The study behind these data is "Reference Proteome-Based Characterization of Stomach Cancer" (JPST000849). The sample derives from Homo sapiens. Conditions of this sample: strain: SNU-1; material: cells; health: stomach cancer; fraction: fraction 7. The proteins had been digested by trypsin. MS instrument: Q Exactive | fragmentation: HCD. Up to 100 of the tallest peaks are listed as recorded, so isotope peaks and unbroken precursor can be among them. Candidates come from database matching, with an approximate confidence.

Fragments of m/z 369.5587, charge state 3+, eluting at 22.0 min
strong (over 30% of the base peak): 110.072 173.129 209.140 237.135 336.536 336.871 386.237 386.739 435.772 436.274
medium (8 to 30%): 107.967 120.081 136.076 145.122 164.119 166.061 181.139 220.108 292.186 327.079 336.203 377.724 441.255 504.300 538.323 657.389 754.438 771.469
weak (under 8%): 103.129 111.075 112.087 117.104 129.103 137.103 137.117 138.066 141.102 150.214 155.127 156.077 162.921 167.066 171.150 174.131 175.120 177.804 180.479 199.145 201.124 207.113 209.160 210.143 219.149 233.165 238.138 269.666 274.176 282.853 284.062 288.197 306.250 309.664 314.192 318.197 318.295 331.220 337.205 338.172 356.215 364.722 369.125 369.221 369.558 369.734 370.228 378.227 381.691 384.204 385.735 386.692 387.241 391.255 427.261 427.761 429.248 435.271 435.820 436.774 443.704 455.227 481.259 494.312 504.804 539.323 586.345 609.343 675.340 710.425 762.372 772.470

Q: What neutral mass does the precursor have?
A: Evaluating 3 × (m/z − 1.00728) gives 1105.654 Da.

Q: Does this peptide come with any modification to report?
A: Yes, list a heavy SILAC label on R6 and a heavy SILAC label on R9.

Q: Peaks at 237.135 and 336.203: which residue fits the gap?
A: Here the gap is 99.068, a match for valine (V) with its residue mass of 99.068.

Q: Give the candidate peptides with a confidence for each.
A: VHVPAR[+6.0201]PYR[+6.0201]
Confidence: 98%

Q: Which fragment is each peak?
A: 181.139 y1, 441.255 y3, 771.469 y6, 386.237 y6 2+, 435.772 y7 2+, 336.536 y8 3+, 237.135 b2, 336.203 b3, 586.345 y4-NH3, 657.389 y5-NH3, 754.438 y6-NH3, 377.724 y6-NH3 2+, 427.261 y7-NH3 2+, 318.197 b3-H2O, 209.140 a2, 369.558 prec 3+, 331.220 int PAR[+6.0201], 110.072 imm(H), 136.076 imm(Y), 111.075 imm(H) isotope, 210.143 a2 isotope, 238.138 b2 isotope, 336.871 y8 3+ isotope, 337.205 y8 3+ 2nd isotope, 378.227 y6-NH3 2+ isotope, 386.739 y6 2+ isotope, 387.241 y6 2+ 2nd isotope, 427.761 y7-NH3 2+ isotope, 436.274 y7 2+ isotope, 436.774 y7 2+ 2nd isotope, 772.470 y6 isotope